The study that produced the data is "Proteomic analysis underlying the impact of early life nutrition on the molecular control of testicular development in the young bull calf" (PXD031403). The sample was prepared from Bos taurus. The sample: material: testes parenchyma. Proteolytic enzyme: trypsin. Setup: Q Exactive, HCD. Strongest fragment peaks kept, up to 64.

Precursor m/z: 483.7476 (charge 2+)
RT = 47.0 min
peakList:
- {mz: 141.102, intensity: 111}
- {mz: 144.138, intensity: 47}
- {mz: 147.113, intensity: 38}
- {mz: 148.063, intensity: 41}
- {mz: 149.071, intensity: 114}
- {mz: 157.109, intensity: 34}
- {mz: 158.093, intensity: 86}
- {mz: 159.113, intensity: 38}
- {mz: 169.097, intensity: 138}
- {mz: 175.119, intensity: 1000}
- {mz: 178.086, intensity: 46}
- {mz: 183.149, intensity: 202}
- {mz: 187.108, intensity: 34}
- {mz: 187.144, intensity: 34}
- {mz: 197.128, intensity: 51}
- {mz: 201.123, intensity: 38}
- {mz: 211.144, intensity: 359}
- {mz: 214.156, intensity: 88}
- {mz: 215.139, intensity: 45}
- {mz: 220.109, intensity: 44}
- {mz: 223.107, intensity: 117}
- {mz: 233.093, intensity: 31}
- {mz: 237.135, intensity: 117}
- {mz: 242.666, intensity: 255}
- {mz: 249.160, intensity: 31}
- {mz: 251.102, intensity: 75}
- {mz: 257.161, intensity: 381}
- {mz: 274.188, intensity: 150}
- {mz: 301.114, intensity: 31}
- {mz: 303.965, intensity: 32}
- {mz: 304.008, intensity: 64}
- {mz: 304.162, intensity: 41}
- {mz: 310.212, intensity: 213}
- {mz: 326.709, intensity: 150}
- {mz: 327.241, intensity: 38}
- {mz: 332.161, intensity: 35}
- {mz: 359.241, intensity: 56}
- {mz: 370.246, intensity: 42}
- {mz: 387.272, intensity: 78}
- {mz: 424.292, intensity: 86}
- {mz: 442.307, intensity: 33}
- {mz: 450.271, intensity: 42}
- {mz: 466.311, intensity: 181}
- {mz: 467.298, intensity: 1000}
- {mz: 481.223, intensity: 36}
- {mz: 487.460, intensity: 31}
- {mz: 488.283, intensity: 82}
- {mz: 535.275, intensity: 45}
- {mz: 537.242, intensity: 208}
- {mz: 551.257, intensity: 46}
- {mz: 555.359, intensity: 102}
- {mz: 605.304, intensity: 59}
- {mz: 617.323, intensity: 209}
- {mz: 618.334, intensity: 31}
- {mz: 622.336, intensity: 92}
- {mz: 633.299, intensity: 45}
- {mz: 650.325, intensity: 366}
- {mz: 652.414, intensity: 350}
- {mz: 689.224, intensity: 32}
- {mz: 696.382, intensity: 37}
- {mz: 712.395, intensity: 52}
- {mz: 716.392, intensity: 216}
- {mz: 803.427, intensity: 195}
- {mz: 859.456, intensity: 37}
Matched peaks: 175.119 y1, 716.392 y6, 617.323 y5, 803.427 y7, 223.107 a2, 158.093 y1-NH3, 488.283 y4, 251.102 b2, 359.241 y3, 332.161 b3-H2O, 157.109 y1-H2O, 233.093 b2-H2O
Proposed sequence: YSVEEALR (99%)
Modifications: none; Calculated mass: 965.4818 Da; Cleavages seen: 6 of 7; Taxon: Bos taurus; Precursor neutral mass: 965.481 Da